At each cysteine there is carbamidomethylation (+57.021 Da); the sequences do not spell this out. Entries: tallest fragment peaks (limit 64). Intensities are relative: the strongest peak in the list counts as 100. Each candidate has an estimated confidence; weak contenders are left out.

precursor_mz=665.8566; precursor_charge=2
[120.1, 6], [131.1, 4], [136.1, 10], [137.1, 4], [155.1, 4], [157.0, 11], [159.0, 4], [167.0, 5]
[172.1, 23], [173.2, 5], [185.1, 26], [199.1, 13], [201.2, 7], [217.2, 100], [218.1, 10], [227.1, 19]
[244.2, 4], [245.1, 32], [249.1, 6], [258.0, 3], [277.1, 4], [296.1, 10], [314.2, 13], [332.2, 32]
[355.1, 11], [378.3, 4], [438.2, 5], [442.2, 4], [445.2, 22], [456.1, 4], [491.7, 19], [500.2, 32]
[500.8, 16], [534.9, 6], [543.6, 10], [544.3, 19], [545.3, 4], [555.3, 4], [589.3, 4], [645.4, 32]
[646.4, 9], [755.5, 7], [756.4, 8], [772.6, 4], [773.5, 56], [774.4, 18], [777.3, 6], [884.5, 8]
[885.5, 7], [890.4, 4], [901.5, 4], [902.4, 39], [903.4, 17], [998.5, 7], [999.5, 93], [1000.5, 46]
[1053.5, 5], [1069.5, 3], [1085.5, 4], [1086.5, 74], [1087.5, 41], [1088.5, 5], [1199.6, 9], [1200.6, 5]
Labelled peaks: Imm-F = 120.1 | y1-H2O = 167.0 | y1 = 185.1 | a2 = 217.2 | b2-H2O = 227.1 | b2 = 245.1 | b3-H2O or y2-H2O = 314.2 | y2 or b3 = 332.2 | y3 = 445.2 | y8^2 = 500.2 | y4 = 544.3 | y4+i = 545.3 | y5 = 645.4 | y5+i = 646.4 | y6-H2O = 755.5 | y6-NH3 = 756.4 | y6 = 773.5 | y6+i = 774.4 | y7-H2O = 884.5 | y7 = 902.4 | y7+i = 903.4 | y8 = 999.5 | y8+i = 1000.5 | y9-NH3 = 1069.5 | y9 = 1086.5 | y9+i = 1087.5 | y10 = 1199.6 | y10+i = 1200.6
Best hit: MLSPEQTVIFR[+10.0083] (0.99)
Mods: a heavy SILAC label on R11
Theoretical neutral mass: 1329.6990 Da
Mass error: -0.3 ppm
Matched intensity: 75%
Backbone bonds with an ion: 9 of 10
Organism: Homo sapiens
Observed mass: 1329.699 Da
Order not shown by the fragments: I9-F10

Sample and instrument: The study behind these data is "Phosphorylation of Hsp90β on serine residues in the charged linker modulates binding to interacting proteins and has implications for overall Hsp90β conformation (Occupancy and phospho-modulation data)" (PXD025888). The sample material stems from Homo sapiens. Measured on Orbitrap Fusion. Low-resolution MS/MS; allow 0.5 m/z on fragment masses.